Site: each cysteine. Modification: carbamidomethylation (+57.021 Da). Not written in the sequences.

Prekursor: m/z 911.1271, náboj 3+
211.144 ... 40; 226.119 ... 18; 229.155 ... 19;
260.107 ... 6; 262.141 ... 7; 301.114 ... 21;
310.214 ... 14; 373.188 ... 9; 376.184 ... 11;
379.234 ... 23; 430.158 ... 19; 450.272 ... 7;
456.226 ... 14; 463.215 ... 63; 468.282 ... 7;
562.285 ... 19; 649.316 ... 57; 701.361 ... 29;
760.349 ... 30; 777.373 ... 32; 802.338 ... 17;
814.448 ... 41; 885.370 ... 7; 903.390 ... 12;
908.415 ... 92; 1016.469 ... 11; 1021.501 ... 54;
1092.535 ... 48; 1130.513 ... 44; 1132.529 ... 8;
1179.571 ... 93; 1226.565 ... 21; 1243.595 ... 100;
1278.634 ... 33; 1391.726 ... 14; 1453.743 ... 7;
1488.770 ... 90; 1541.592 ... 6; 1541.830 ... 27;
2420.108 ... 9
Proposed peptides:
* NGEEPQFTLNIPLVSAIMQSVSNDK 0.99
Modified residues: none
Precursor mass error: +2.2 ppm
Backbone bonds with an ion: 19 of 24
Observed mass: 2730.359 Da
Order not fixed by the main ion series: N1-E3, P5-F7, D24-K25
Explained peaks: 211.14 int IP; 226.12 int PQ; 260.11 int MQ; 262.14 y2; 301.11 b3; 310.21 int PLV; 373.19 int PQF; 376.18 y3; 430.16 b4; 463.22 y4; 468.28 int PLVSA; 562.29 y5; 649.32 y6; 701.36 int PQFTLN; 760.35 y7-NH3; 777.37 y7; 802.34 b7; 885.37 b8-H2O; 903.39 b8; 908.42 y8; 1016.47 b9; 1021.50 y9; 1092.54 y10; 1130.51 b10; 1179.57 y11; 1226.57 b11-NH3; 1243.60 b11; 1278.63 y12; 1391.73 y13; 1453.74 b13; 1488.77 y14

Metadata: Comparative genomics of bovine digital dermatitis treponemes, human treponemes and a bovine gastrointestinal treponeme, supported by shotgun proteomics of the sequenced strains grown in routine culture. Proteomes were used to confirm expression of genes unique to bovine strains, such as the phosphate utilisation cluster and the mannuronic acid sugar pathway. The sample was digested using trypsin. The instrument was Q Exactive.